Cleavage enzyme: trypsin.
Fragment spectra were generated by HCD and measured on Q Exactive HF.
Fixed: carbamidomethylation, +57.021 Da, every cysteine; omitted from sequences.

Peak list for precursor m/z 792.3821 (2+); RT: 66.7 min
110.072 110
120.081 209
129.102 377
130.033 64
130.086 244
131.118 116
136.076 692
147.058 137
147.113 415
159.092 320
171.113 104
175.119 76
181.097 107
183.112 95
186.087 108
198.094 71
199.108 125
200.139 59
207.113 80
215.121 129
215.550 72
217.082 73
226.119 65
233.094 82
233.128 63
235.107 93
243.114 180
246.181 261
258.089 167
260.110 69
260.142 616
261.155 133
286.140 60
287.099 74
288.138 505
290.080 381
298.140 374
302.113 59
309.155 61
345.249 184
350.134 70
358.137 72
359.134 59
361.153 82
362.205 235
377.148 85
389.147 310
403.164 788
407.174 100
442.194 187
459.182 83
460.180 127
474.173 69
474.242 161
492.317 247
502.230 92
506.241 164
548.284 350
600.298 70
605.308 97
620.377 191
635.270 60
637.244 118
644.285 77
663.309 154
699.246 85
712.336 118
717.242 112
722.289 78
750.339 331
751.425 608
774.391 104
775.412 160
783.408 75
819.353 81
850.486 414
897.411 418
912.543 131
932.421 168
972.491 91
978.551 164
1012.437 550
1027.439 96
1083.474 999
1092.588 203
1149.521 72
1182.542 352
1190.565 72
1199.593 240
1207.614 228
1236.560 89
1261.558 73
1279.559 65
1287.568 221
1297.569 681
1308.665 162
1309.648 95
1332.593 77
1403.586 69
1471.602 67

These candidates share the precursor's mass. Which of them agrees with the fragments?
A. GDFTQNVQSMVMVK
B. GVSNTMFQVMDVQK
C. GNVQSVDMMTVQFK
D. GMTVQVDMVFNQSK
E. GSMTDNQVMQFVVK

E; GSMTDNQVMQFVVK. The b and y ions that match come to 2 for A, 1 for B, 1 for C, 2 for D and 12 for E.

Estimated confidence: high
Labelled peaks:
- imm. F, 120.08
- y1-H2O, 129.10
- y1-NH3, 130.09
- y1, 147.11
- y2, 246.18
- b3-H2O, 258.09
- y3, 345.25
- DNQ internal, 358.14
- b4-H2O, 359.13
- b4, 377.15
- MQF internal, 407.17
- TDNQ internal, 459.18
- y4, 492.32
- VMQF internal, 506.24
- y5, 620.38
- y6, 751.43
- y7, 850.49
- y8, 978.55
- y9, 1092.59
- y10, 1207.61
- y11, 1308.67